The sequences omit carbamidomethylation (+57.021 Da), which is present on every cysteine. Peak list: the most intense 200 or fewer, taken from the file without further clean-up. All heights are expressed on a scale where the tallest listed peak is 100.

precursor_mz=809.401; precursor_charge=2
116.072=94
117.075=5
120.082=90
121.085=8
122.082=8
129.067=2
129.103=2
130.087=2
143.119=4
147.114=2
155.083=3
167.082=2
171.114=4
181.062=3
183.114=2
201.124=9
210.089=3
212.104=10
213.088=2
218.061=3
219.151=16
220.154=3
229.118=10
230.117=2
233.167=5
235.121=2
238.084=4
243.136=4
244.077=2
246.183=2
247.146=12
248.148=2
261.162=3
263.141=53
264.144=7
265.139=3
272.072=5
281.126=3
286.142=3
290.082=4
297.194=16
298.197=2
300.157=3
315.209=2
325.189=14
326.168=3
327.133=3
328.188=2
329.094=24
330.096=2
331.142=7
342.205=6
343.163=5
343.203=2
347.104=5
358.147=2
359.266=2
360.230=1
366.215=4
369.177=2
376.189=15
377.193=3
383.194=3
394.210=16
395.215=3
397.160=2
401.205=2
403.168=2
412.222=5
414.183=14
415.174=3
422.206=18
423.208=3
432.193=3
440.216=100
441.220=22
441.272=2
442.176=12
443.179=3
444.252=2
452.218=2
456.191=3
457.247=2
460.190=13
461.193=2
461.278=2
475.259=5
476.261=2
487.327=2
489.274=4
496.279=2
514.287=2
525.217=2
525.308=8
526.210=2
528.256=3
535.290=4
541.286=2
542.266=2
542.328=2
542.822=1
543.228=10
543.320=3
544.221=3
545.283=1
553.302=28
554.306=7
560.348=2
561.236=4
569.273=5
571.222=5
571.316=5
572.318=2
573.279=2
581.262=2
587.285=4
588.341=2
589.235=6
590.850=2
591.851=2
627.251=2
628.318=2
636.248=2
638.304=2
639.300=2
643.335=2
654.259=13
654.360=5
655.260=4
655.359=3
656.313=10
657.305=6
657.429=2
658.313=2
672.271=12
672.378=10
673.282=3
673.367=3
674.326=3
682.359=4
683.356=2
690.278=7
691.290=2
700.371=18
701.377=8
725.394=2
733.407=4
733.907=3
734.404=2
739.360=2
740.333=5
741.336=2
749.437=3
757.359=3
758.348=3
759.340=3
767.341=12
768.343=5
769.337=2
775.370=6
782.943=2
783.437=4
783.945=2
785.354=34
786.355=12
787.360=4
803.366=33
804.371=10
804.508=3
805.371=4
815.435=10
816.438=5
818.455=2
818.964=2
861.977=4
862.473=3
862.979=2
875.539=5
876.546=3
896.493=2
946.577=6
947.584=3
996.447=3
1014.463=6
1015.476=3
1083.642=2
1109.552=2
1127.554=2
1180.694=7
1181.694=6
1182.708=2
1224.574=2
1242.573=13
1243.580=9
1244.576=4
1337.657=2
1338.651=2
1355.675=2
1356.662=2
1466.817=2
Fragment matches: [(116.072, "y1+ +P"), (263.141, "y2+ +F"), (815.435, "y8+"), (290.082, "b2+ +EC"), (347.104, "b3+ +G"), (460.190, "b4+ +L"), (589.235, "b5+ +E"), (690.278, "b6+ +T"), (803.366, "b7+ +L"), (1014.463, "b10+ +PGG"), (1127.554, "b11+ +I"), (1242.573, "b12+ +D"), (700.371, "y7-H2O+"), (272.072, "b2-H2O+"), (329.094, "b3-H2O+"), (442.176, "b4-H2O+"), (571.222, "b5-H2O+"), (672.271, "b6-H2O+"), (785.354, "b7-H2O+"), (996.447, "b10-H2O+"), (1224.574, "b12-H2O+"), (1337.657, "b13-H2O+"), (432.193, "a4+"), (561.236, "a5+"), (775.370, "a7+"), (143.119, "internal GL-CO"), (155.083, "internal PG"), (171.114, "internal GL"), (201.124, "internal ID-CO"), (212.104, "internal PGG"), (218.061, "internal CG"), (229.118, "internal ID"), (233.167, "internal LF-CO"), (243.136, "internal LE"), (261.162, "internal LF"), (286.142, "internal GID"), (300.157, "internal GLE"), (325.189, "internal LPGG"), (342.205, "internal IDL"), (343.163, "internal GGID"), (376.189, "internal DLF"), (401.205, "internal GLET"), (440.216, "internal PGGID"), (489.274, "internal IDLF"), (553.302, "internal PGGIDL"), (120.082, "imm F"), (117.075, "y1+ iso1"), (121.085, "imm F iso1"), (264.144, "y2+ iso1"), (330.096, "b3-H2O+ iso1"), (377.193, "internal DLF iso1"), (441.220, "internal PGGID iso1"), (443.179, "b4-H2O+ iso1"), (461.193, "b4+ iso1"), (554.306, "internal PGGIDL iso1"), (701.377, "y7-H2O+ iso1"), (786.355, "b7-H2O+ iso1"), (787.360, "b7-H2O+ iso2"), (804.371, "b7+ iso1"), (805.371, "b7+ iso2"), (816.438, "y8+ iso1"), (1243.580, "b12+ iso1"), (1244.576, "b12+ iso2"), (1338.651, "b13-H2O+ iso1")]
Suggested sequence: ECGLETLPGGIDLFP
Confidence: 99%
Modifications: only the fixed ones
Chemical formula: C72H112N16O24S
Calculated monoisotopic mass: 1616.7756 Da
Intensity explained: 62%
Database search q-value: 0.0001
Precursor neutral mass: 1616.787 Da
Order not shown by the fragments: E1-C2, P8-G10

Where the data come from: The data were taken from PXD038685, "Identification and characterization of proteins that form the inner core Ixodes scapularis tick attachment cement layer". The study's record names Ixodes scapularis and Oryctolagus cuniculus. Recorded for this sample: extract: urea protein extract, trypsin digest. Enzyme used for proteolysis: trypsin. Instrument | Q Exactive HF.